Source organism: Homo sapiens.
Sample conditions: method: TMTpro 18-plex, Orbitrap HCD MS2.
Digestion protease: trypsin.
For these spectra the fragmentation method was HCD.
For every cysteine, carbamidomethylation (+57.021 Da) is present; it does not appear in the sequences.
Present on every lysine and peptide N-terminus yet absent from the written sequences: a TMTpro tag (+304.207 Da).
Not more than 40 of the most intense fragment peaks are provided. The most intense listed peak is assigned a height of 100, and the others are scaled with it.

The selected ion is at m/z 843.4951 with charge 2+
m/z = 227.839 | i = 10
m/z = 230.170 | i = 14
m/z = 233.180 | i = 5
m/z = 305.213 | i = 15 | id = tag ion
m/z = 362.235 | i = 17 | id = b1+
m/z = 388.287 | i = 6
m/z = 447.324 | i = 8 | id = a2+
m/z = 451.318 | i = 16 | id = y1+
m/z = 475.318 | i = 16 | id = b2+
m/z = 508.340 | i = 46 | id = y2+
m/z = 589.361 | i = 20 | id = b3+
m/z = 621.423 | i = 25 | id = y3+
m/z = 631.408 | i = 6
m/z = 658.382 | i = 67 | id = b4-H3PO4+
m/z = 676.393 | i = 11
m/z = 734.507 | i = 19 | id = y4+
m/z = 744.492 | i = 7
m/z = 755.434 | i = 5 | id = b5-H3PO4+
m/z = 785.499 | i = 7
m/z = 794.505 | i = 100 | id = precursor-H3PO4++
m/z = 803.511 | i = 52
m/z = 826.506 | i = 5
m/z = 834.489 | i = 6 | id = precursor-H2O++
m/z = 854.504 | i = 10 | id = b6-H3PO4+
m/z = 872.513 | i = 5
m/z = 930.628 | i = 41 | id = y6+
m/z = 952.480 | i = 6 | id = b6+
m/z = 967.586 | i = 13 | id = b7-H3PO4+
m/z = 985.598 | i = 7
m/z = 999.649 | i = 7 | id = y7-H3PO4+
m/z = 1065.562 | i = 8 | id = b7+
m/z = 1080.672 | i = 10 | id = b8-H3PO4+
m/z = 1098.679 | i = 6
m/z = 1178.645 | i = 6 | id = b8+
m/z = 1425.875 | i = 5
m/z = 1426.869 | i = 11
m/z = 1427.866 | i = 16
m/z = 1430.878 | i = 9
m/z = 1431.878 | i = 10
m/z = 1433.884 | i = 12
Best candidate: GLNS[Phospho]PVLIGK (near certain)
Modifications: phosphorylation on S4 | Formula: C61[13C]14H131N14[15N]4O22P | Monoisotopic mass: 1684.9774 Da | Precursor error: -1.0 ppm | Share of listed intensity explained: 69% | Bonds covered: 8 of 9 | Stretches of unproven order: P5-V6